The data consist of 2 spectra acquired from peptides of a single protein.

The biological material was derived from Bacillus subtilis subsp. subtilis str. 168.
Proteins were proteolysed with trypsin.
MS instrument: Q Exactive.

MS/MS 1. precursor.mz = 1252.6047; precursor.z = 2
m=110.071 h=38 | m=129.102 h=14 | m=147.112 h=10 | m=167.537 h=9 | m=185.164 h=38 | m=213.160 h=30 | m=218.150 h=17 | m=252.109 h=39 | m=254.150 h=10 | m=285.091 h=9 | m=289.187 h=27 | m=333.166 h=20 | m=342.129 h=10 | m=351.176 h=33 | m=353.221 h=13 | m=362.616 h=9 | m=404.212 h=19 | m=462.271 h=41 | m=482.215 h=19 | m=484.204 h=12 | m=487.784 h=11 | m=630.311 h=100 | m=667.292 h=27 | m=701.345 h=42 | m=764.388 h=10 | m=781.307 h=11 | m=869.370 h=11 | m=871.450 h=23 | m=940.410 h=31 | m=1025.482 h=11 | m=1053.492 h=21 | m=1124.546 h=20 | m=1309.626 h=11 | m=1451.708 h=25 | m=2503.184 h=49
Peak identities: {"147.112": "y1 +K", "218.150": "y2 +A", "289.187": "y3 +A", "404.212": "y4 +D", "630.311": "y6 +PE", "701.345": "y7 +A", "871.450": "y9 +GI", "1309.626": "y13", "1451.708": "y15 +AA", "252.109": "b2 +HN", "351.176": "b3 +V", "482.215": "b4 +M", "667.292": "b6 +NA", "869.370": "b8 +MA", "940.410": "b9 +A", "1053.492": "b10 +I", "129.102": "y1-H2O", "333.166": "b3-H2O", "781.307": "b7-NH3", "342.129": "int. PED", "484.204": "int. PEDAA", "110.071": "immonium H"}
Top candidate: HNVMNAMAAIAAGAYFGIAPEDAAK, probability 0.99

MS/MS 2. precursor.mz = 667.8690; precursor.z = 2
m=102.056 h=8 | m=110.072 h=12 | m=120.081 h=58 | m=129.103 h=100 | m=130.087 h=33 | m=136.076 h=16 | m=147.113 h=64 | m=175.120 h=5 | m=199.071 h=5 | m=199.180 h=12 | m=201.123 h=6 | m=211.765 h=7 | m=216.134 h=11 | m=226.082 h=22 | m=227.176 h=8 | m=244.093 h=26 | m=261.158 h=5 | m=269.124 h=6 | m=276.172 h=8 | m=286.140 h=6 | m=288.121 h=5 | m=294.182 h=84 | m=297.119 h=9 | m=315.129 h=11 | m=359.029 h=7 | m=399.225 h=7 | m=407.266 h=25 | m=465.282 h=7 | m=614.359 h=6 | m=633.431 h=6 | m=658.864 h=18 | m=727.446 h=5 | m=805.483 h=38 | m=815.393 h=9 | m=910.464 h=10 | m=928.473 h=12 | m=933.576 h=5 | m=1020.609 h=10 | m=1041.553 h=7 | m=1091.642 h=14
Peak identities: {"147.113": "y1 +K", "294.182": "y2 +F", "407.266": "y3 +L", "633.431": "y5 +LI", "805.483": "y7 +GD", "933.576": "y8 +K", "1020.609": "y9 +S", "1091.642": "y10 +A", "244.093": "b2 +EN", "315.129": "b3 +A", "815.393": "b8", "928.473": "b9 +I", "1041.553": "b10 +L", "129.103": "y1-H2O", "130.087": "y1-NH3", "276.172": "y2-H2O", "226.082": "b2-H2O", "297.119": "b3-H2O", "910.464": "b9-H2O", "102.056": "a1", "658.864": "parent-H2O^2", "199.180": "int. LI-CO", "216.134": "int. SK", "227.176": "int. LI", "261.158": "int. LF", "286.140": "int. GDL", "399.225": "int. GDLI", "120.081": "immonium F"}
Top candidate: ENASKGDLILFK, probability 0.99

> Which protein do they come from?
UDP-N-acetylmuramoyl-tripeptide--D-alanyl-D-alanine ligase (murF, P96613).

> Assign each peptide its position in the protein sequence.
HNVMNAMAAIAAGAYFGIAPEDAAK (280-304), ENASKGDLILFK (426-437).

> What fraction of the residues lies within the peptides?
Covered residues: 37/457 (8%).